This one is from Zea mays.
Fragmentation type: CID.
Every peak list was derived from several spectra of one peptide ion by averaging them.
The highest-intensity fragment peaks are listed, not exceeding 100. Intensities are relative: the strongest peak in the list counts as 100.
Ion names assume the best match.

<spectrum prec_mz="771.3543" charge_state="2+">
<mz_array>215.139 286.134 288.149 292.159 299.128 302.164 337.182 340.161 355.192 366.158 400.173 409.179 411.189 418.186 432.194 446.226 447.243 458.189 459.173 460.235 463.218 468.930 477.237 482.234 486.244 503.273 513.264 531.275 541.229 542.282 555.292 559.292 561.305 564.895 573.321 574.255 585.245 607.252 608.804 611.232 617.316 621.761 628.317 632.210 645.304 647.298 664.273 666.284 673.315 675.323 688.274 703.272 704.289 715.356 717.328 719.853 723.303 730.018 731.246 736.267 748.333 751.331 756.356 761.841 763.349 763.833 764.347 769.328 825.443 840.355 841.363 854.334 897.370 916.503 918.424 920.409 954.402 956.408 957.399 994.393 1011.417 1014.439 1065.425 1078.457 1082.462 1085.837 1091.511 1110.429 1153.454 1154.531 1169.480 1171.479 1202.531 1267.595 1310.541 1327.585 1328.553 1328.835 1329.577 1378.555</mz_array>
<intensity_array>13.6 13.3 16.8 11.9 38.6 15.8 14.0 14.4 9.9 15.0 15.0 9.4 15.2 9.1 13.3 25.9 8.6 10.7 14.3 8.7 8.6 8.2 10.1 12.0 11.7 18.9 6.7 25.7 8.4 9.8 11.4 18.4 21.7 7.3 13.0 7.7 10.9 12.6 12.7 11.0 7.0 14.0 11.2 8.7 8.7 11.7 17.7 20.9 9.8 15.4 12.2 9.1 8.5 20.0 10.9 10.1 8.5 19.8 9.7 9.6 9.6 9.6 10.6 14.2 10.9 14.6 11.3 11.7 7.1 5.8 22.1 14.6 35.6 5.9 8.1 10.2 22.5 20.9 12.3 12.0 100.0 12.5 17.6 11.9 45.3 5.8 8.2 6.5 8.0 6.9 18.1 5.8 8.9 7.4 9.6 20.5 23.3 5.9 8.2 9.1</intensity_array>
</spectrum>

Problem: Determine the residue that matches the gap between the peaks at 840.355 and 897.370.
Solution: Peak-to-peak difference 57.015; matches glycine (G), residue mass 57.021.

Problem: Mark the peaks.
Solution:
446.226  y4+
769.328  y6+ +YC[Carbamidomethyl]
840.355  y7+ +A
897.370  y8+ +G
954.402  y9+ +G
1011.417  y10+ +G
1082.462  y11+ +A
1169.480  y12+ +S
585.245  y12++
1327.585  y14+ +SA
664.273  y14++
215.139  b2+ +TI
302.164  b3+ +S
460.235  b5+ +AS
531.275  b6+ +A
645.304  b8+ +GG
994.393  y10-NH3+
1065.425  y11-NH3+
1310.541  y14-NH3+
355.192  b4-H2O+
513.264  b6-H2O+
918.424  b11-H2O+
1078.457  b12-H2O+
1378.555  b15-NH3+
503.273  a6+
617.316  a8+

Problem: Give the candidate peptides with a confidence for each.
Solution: TISASAGGGAYC[Carbamidomethyl]NGQK
How sure: very high